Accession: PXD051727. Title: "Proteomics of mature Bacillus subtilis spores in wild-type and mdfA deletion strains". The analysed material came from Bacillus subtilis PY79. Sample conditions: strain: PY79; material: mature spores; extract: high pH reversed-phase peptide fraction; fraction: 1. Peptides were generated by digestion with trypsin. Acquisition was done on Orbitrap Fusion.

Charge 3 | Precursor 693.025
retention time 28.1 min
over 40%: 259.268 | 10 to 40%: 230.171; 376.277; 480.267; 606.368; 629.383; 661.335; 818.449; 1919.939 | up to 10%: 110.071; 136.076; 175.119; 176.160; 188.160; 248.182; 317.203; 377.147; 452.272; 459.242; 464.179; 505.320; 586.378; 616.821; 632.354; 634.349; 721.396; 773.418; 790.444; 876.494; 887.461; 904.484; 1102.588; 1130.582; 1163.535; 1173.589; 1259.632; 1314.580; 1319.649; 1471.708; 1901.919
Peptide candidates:
1) (+229.16)-SYPGRNPEEPDTEK(+229.16) (confidence 99%)
Chemical formula: C84[13C]8H143N21[15N]2O31
Matched intensity: 43%
Bonds covered: 10 of 13
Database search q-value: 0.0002
Observed mass: 2076.053 Da
Annotation:
- 376.277: y1 +K(+229.16)
- 505.320: y2 +E
- 606.368: y3 +T
- 721.396: y4 +D
- 818.449: y5 +P
- 1173.589: y8 +PEE
- 317.203: b1 +(+229.16)-S
- 480.267: b2 +Y
- 790.444: b5 +PGR
- 904.484: b6 +N
- 1130.582: b8 +PE
- 1259.632: b9 +E
- 1471.708: b11 +PD
- 773.418: b5-NH3
- 887.461: b6-NH3
- 452.272: a2
- 876.494: a6
- 1102.588: a8
- 136.076: Imm-Y
- 230.171: whole tag